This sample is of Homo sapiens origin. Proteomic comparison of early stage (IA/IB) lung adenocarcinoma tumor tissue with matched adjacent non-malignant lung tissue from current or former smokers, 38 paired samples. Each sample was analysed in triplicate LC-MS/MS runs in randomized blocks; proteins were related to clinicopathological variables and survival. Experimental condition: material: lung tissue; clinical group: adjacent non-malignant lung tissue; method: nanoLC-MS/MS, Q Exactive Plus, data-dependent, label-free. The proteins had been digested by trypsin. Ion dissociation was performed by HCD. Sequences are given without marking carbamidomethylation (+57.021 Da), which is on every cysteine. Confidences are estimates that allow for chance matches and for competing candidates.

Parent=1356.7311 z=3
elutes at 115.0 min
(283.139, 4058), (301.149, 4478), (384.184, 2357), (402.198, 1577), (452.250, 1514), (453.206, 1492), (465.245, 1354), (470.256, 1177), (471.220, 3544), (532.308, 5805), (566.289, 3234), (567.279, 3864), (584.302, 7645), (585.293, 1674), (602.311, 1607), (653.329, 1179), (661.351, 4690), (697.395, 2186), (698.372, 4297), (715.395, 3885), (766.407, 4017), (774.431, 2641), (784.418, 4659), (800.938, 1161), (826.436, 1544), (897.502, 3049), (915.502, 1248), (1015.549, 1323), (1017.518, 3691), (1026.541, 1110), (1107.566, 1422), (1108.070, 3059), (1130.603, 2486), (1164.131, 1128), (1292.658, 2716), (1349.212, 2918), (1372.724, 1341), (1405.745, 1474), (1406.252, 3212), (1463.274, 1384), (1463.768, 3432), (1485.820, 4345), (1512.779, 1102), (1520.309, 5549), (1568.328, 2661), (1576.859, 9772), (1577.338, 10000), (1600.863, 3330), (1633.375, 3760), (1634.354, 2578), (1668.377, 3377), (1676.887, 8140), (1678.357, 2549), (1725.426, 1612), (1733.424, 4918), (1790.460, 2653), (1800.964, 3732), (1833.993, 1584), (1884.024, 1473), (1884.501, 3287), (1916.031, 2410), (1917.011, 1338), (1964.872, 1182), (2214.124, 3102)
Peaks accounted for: b3-H2O (283.139), b3 (301.149), b4-H2O (384.184), b4 (402.198), y8 2+ (452.250), int(LNEI) (470.256), b5-H2O (471.220), y5 (532.308), b6-H2O (584.302), b6-NH3 (585.293), b6 (602.311), y6 (661.351), b7-H2O (697.395), b7-NH3 (698.372), b7 (715.395), y7 (774.431), b8-H2O (784.418), y14 2+ (800.938), b9-H2O (897.502), b9 (915.502), y9 (1017.518), y20 2+ (1107.566), y20 2+ M+1 (1108.070), y10 (1130.603), y21 2+ (1164.131), y23 2+ (1292.658), y24 2+ (1349.212), y12 (1372.724), y25 2+ (1405.745), y25 2+ M+1 (1406.252), y26 2+ (1463.274), y26 2+ M+1 (1463.768), y13 (1485.820), y27 2+ (1520.309), y28-NH3 2+ (1568.328), y28 2+ (1576.859), y14 (1600.863), y29 2+ (1633.375), y30-NH3 2+ (1668.377), y30 2+ (1676.887), y31 2+ (1733.424), y16 (1800.964), y34 2+ (1884.024), y17 (1916.031), y20 (2214.124)
Likeliest peptide: NSVTSLLSIINDLLEQLGQLDTVDLNKLNEIEGTLNK with an M+1 precursor
Conf.: 90%
Next best: -
Modified residues: none
Elemental formula: C176H300N46O63
Matched intensity: 76%
Backbone bonds with an ion: 24 of 36
From protein: Laminin subunit gamma-1 (LAMC1, P11047)
Position in protein: 1508-1544
Taxon: Homo sapiens
Neutral mass: 4067.171 Da (M+1 peak)
Order not fixed by the main ion series: N1-V3, S5-L6, E15-Q16, G18-L20, T22-V23, N26-K27, G33-K37